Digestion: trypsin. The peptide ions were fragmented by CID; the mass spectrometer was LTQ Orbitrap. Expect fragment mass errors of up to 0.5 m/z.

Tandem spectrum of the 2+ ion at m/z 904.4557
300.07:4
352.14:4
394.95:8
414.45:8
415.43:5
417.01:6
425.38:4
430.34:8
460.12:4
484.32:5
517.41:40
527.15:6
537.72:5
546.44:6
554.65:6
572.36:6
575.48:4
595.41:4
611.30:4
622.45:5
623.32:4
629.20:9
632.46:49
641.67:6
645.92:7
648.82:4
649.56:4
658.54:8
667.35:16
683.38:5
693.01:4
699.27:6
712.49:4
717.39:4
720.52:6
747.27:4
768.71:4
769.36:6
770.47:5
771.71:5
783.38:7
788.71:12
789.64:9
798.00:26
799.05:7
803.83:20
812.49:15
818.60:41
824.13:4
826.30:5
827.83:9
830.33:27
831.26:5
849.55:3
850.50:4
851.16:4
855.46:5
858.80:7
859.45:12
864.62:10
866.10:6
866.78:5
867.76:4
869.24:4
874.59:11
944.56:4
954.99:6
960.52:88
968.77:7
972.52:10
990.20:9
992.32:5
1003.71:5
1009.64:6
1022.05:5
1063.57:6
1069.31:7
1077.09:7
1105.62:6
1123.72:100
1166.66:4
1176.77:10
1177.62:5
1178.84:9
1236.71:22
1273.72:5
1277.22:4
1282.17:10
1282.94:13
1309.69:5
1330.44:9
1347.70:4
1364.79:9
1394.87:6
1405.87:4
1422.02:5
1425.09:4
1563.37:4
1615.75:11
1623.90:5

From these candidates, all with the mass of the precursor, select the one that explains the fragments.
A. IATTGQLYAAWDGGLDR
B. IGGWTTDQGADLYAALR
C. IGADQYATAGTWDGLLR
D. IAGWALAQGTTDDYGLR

A, i.e. IATTGQLYAAWDGGLDR.

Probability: 0.99
Ions assigned: 517.41 (y5); 572.36 (b6); 632.46 (y6); 812.49 (y15^2+); 818.60 (y7); 960.52 (y9); 972.52 (b10-H2O); 1105.62 (y10-H2O); 1123.72 (y10); 1176.77 (b11); 1177.62 (b11 M+1); 1236.71 (y11); 1273.72 (b12-H2O); 1364.79 (y12); 1405.87 (b14); 1615.75 (b16-H2O); 1623.90 (y15)